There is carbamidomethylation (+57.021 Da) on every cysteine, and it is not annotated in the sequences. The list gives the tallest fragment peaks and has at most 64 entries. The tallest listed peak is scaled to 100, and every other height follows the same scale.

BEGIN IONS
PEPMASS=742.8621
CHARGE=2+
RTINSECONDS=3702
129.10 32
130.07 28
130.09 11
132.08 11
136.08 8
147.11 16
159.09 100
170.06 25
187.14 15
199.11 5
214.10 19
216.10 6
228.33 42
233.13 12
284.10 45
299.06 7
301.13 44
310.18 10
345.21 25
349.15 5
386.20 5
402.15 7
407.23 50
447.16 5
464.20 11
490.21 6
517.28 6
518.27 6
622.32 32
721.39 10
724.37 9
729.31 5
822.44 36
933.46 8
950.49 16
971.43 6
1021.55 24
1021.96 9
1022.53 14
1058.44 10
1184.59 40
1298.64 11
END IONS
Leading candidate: WNYAQTVSQPYK, 99%
Mods: none; Calculated mass: 1483.7096 Da; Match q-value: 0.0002; Stretches of unproven order: S8-Q9
Labelled peaks:
  129.10 y(1)-H2O+
  130.09 y(1)-NH3+
  136.08 immonium Y
  147.11 y(1)+
  159.09 immonium W
  216.10 SQ internal
  284.10 b(2)-NH3+
  301.13 b(2)+
  310.18 y(2)+
  349.15 NYA internal
  407.23 y(3)+
  447.16 b(3)-NH3+
  464.20 b(3)+
  517.28 y(4)-H2O+
  518.27 y(4)-NH3+
  622.32 y(5)+
  721.39 y(6)+
  822.44 y(7)+
  933.46 y(8)-NH3+
  950.49 y(8)+
  1021.55 y(9)+
  1184.59 y(10)+
  1298.64 y(11)+

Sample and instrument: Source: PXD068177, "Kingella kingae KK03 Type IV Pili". Sample source (organism): Kingella kingae PYKK081. The sample: strain: KK03; genotype: wild type; material: purified type IV pili; medium: chocolate agar. Proteins were digested with trypsin. The measurements were made on Orbitrap Exploris 480.